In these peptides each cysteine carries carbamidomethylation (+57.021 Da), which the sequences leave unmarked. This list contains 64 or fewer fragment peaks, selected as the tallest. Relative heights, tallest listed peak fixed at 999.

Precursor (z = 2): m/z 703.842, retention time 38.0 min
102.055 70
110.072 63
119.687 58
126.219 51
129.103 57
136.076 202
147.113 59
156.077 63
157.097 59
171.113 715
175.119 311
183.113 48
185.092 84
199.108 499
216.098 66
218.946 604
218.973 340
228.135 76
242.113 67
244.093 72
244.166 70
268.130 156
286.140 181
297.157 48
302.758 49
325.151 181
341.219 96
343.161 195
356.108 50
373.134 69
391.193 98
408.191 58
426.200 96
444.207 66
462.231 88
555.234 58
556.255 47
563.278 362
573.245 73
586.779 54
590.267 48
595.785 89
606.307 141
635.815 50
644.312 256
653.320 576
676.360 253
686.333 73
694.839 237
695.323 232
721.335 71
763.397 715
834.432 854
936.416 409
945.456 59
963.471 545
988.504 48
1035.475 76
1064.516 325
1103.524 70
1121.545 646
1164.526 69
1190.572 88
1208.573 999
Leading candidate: TPSGTEASLTASER
Assignment confidence: secure
Other possibilities: -
Molecular formula: C56H95N17O25 | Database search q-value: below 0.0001
Labelled peaks:
  175.119 y1
  391.193 y3
  462.231 y4
  563.278 y5
  676.360 y6
  763.397 y7
  834.432 y8
  963.471 y9
  1064.516 y10
  1121.545 y11
  1208.573 y12
  653.320 y13²⁺
  199.108 b2
  286.140 b3
  343.161 b4
  444.207 b5
  573.245 b6
  945.456 b10
  1103.524 b12
  1190.572 y12-H2O
  595.785 y12-H2O²⁺
  644.312 y13-H2O²⁺
  268.130 b3-H2O
  325.151 b4-H2O
  426.200 b5-H2O
  555.234 b6-H2O
  171.113 a2
  694.839 precursor-H2O²⁺
  695.323 precursor-NH3²⁺
  157.097 internal PS-CO
  185.092 internal PS
  242.113 internal PSG
  102.055 immonium E

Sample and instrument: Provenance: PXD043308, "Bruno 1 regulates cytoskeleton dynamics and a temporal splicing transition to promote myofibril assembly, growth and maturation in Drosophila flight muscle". The sample is from Drosophila melanogaster. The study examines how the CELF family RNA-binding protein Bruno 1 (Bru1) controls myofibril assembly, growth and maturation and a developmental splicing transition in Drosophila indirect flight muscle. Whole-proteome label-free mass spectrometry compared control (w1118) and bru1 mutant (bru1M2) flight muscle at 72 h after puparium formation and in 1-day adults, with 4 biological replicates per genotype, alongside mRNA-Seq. Conditions of this sample: material: flight muscle. Digestion was done with trypsin. MS/MS on Q Exactive HF, fragmentation by HCD.